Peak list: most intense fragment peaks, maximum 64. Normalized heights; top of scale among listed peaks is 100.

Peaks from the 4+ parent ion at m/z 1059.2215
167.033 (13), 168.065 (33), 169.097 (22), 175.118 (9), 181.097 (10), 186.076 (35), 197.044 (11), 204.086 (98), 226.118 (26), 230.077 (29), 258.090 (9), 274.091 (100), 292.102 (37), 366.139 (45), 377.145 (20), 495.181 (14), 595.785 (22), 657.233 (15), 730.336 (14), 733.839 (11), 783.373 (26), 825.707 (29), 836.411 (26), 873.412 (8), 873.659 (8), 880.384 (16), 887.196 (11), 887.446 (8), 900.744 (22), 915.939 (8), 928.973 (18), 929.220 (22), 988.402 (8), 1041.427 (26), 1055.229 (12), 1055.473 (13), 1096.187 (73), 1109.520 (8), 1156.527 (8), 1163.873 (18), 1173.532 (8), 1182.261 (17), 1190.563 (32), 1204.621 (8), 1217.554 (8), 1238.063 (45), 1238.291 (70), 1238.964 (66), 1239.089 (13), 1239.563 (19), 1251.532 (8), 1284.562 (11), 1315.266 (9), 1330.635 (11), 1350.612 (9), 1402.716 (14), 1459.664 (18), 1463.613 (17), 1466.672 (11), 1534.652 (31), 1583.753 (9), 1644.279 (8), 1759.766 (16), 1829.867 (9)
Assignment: DNFVQNDFRDPDAPQPC(cam)GTTEPTTSSSLC(cam)GIDHEALNK, 60%
Labelled peaks: 1829.867 y17 | 1109.520 y21²⁺ | 1238.063 y23²⁺ | 825.707 y23³⁺ | 1350.612 y25²⁺ | 900.744 y25³⁺ | 230.077 b2 | 377.145 b3 | 1251.532 b10 | 1463.613 b12 | 1534.652 b13 | 1759.766 b15 | 880.384 b15²⁺

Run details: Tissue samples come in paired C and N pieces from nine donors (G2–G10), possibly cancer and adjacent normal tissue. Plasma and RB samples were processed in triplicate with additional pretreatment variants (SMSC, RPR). Proteins were digested with trypsin. Fragmented by HCD.